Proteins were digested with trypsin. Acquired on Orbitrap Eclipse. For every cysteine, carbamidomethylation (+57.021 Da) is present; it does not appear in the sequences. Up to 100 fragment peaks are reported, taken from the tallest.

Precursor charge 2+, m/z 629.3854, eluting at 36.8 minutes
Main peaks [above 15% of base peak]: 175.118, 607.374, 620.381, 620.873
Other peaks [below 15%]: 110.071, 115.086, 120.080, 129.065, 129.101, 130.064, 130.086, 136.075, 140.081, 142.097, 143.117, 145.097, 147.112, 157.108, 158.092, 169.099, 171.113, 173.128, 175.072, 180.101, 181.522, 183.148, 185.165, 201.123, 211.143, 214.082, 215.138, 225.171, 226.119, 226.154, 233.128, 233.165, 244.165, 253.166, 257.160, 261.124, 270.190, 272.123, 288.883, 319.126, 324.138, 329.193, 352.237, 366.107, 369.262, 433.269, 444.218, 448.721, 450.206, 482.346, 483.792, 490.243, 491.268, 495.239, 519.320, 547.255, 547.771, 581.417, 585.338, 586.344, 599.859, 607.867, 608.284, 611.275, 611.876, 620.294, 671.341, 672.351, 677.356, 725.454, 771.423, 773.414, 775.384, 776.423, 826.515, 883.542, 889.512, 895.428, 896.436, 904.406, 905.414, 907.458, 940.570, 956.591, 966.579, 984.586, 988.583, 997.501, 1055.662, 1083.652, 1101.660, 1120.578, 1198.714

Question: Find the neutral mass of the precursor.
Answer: Evaluating 2 × (m/z − 1.00728) gives 1256.756 Da.

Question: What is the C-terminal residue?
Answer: R = arginine.

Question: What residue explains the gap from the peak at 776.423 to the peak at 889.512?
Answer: Gap: 113.089 | Match: leucine or isoleucine (L/I) | Residue mass: 113.084

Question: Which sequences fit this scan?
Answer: RLVLVGSTGTVR
How sure: 99%

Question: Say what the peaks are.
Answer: {"y1-H2O": 157.11, "y1-NH3": 158.09, "TV-CO internal": 173.13, "y1": 175.12, "TV internal": 201.12, "b2-NH3": 253.17, "y2-NH3": 257.16, "b2": 270.19, "b3-NH3": 352.24, "b3": 369.26, "b9-H2O(2+)": 433.27, "b4": 482.35, "b10-H2O(2+)": 483.79, "b5": 581.42, "prec-H2O(2+)": 620.38, "prec-NH3(2+)": 620.87, "y7": 677.36, "b7": 725.45, "y8": 776.42, "b8": 826.52, "b9": 883.54, "y9": 889.51, "a10": 956.59, "b10-H2O": 966.58, "b10": 984.59, "y10": 988.58, "a11": 1055.66, "b11": 1083.65, "y11": 1101.66}

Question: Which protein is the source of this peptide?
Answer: Chloroplast protein import component Toc159 (Q9LKR1, Pisum sativum), residues 1347 to 1358; the same sequence is also encoded elsewhere (other genes: 5).

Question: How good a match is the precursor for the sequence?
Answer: The deviation from the calculated m/z of 629.3855 is -0.2 ppm.

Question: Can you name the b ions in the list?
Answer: b2, b3, b4, b5, b7, b8, b9, b10 and b11.